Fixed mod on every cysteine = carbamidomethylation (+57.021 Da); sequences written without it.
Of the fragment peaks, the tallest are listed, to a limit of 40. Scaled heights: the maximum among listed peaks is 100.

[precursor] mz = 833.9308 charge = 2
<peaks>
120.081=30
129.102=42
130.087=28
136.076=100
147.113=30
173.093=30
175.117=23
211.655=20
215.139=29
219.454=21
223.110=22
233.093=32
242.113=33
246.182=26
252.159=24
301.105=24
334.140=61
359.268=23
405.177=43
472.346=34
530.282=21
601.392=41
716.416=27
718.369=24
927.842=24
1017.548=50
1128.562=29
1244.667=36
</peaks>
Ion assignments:
| m/z | ion |
|---|---|
| 147.113 | y1 |
| 246.182 | y2 |
| 359.268 | y3 |
| 472.346 | y4 |
| 601.392 | y5 |
| 716.416 | y6 |
| 1017.548 | y9 |
| 1244.667 | y11 |
| 129.102 | y1-H2O |
| 130.087 | y1-NH3 |
| 1128.562 | y10-NH3 |
| 233.093 | b2-H2O |
| 334.140 | b3-H2O |
| 405.177 | b4-H2O |
| 223.110 | a2 |
| 173.093 | int(TA) |
| 136.076 | immonium Y |
Candidate: YSTAVQSVDN(deam)ELLVK
Conf.: 98%
Could also be: nothing close
Mods: deamidation on N10
Explained intensity: 71%
Residues the ladder does not order: Y1-A4, V5-Q6, S7-D9

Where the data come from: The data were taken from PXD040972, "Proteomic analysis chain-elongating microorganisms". The sample: organism: Clostridium kluyveri-dominated enrichment culture; material: cell pellet; medium: mineral medium. Cleaved with trypsin. Fragmentation: HCD; instrument: Q Exactive.